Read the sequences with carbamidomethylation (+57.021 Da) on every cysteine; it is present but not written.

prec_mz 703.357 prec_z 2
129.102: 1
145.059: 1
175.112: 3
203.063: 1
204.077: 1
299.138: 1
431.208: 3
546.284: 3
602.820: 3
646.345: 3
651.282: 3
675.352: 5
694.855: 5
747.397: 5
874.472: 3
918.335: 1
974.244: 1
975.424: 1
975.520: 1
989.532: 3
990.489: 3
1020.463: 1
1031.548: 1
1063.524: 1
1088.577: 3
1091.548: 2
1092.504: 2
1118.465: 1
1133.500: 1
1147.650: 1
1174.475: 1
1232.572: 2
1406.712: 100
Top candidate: DSLTDKAYTHVR
Reliability: 90%
Formula: C60H96N18O21
Monoisotopic mass: 1404.6997 Da
Matched intensity: 11%
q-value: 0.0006
Residues the ladder does not order: D1-S2, L3-T4, K6-A7, Y8-R12
Fragment matches:
y5	675.35
y7	874.47
y8	989.53
b2	203.06
p-NH3++	694.86

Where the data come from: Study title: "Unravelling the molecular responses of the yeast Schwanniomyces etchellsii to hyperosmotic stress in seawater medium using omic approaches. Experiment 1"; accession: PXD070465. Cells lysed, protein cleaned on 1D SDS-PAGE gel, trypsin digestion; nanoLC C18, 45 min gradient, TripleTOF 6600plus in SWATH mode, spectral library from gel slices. Sample conditions: organism: Schwanniomyces etchellsii; strain: CECT 11406; material: yeast cells. Digest: trypsin. Which instrument? TripleTOF 6600+.